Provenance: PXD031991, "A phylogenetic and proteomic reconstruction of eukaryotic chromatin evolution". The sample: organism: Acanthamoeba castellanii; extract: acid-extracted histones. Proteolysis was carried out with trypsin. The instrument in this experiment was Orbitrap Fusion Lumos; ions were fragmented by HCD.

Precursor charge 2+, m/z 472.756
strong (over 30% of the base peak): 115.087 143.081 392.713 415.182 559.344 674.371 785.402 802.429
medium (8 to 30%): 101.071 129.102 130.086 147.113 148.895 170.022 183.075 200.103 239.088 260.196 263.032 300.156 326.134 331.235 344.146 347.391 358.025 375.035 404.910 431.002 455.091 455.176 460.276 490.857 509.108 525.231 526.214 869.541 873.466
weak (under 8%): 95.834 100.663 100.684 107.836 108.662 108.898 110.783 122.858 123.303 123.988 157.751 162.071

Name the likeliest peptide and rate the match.
AAQDVEAIK (prob. 99%)

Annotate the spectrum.
y6 at 674.37 | a2 at 115.09 | b2 at 143.08 | y7 at 802.43 | y7-H2O++ at 392.71 | y7-NH3 at 785.40 | y5 at 559.34 | internal DVEA at 415.18 | Imm-Q at 101.07 | y1 at 147.11 | y4 at 460.28 | y3 at 331.24 | y2 at 260.20 | y1-H2O at 129.10 | y8 at 873.47 | y1-NH3 at 130.09 | internal AQ at 200.10 | internal DVE at 344.15 | internal VEA at 300.16 | internal DVE-H2O at 326.13

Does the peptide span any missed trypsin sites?
No, none.

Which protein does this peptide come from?
Uncharacterized protein (NVIE_014340, A0A060HK50, Nitrososphaera viennensis), residues 190 to 198.

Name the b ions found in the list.
b2.